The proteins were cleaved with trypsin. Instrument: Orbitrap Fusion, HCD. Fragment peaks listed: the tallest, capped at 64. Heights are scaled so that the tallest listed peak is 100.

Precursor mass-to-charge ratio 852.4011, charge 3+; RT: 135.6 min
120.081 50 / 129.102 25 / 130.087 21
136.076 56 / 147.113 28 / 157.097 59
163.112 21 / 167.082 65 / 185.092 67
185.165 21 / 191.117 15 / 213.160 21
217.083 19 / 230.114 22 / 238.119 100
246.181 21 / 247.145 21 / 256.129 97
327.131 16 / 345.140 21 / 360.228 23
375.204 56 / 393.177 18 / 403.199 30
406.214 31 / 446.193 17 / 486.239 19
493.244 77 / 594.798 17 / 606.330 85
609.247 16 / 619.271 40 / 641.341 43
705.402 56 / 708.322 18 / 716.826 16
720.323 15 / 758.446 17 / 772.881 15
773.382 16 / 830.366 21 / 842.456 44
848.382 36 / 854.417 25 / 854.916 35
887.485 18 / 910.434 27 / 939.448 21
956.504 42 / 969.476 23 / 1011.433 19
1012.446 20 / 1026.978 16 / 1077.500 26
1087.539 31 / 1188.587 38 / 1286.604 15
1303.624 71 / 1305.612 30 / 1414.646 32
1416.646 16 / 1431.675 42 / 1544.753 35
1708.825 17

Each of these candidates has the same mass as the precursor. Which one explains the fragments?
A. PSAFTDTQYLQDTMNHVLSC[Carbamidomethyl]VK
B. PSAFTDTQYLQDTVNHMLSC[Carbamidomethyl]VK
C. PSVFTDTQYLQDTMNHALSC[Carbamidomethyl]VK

Chosen: A (PSAFTDTQYLQDTMNHVLSC[Carbamidomethyl]VK).

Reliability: very high, 99%
Interpreted peaks:
147.11  y1
246.18  y2
406.21  y3
493.24  y4
606.33  y5
705.40  y6
842.46  y7
956.50  y8
1087.54  y9
1188.59  y10
594.80  y10++
1303.62  y11
1431.68  y12
1544.75  y13
772.88  y13++
854.42  y14++
185.09  b2
256.13  b3
403.20  b4
619.27  b6
720.32  b7
848.38  b8
1011.43  b9
129.10  y1-H2O
130.09  y1-NH3
1286.60  y11-NH3
1414.65  y12-NH3
167.08  b2-H2O
238.12  b3-H2O
486.24  b5-H2O
830.37  b8-H2O
157.10  a2
375.20  a4
185.17  int. VL-CO
213.16  int. VL
217.08  int. TD
230.11  int. TQ
327.13  int. DTQ-H2O
345.14  int. DTQ
393.18  int. TQY
120.08  immonium F
136.08  immonium Y
773.38  y13++ M+1
854.92  y14++ M+1